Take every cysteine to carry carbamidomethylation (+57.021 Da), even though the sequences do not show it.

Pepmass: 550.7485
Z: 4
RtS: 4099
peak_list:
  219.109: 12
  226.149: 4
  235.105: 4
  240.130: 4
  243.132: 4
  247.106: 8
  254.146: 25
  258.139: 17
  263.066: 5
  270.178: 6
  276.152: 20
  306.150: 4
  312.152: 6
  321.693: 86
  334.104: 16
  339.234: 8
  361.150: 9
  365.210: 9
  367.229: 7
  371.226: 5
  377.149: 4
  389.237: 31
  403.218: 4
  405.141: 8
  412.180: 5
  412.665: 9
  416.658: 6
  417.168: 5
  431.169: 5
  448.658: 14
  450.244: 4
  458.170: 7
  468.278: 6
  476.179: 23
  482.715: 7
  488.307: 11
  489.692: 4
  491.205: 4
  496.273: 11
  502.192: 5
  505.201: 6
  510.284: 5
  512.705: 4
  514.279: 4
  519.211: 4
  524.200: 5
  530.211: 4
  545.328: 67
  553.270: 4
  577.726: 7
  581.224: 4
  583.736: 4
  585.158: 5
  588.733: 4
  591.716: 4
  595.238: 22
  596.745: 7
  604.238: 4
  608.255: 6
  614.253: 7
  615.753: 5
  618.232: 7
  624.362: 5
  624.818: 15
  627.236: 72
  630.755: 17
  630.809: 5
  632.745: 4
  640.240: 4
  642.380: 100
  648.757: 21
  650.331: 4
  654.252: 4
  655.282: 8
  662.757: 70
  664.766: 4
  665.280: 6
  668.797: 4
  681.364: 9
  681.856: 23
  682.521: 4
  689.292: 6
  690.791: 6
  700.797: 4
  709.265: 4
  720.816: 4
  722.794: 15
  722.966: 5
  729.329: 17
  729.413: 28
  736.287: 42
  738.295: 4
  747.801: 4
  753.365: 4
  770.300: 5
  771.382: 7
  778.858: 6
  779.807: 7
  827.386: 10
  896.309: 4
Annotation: y2 at 276.15, y3 at 389.24, y4 at 488.31, y5 at 545.33, y6 at 642.38, y6++ at 321.69, y7 at 729.41, y7++ at 365.21, y13++ at 729.33, y14++ at 778.86, y15++ at 827.39, b4 at 361.15, b5 at 476.18, b9 at 896.31, y3-H2O at 371.23, y6-H2O at 624.36, y13-NH3++ at 720.82, b5-CH4SO at 412.18, b5-H2O at 458.17, int(GVL) at 270.18, int(AM[Oxidation]D) at 334.10, int(PGVL) at 367.23, int(AAM[Oxidation]D) at 405.14, int(PGVLE) at 496.27
Assignment: AAAM[Oxidation]DAPVDLEDAFSPGVLEK, carrying a calcium ion in place of two protons (+37.947 Da) at an undetermined site, probability 90%
Protein match: Major capsid protein (gp32, A9J7B7)
Protein positions: 137-157
Protein's organism: Pseudomonas phage
Precursor neutral mass: 2198.965 Da

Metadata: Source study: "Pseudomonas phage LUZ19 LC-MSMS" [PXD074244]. The sample was taken from Pseudomonas phage LUZ19. The enzyme used for digestion was trypsin. Instrument for these spectra: impact II.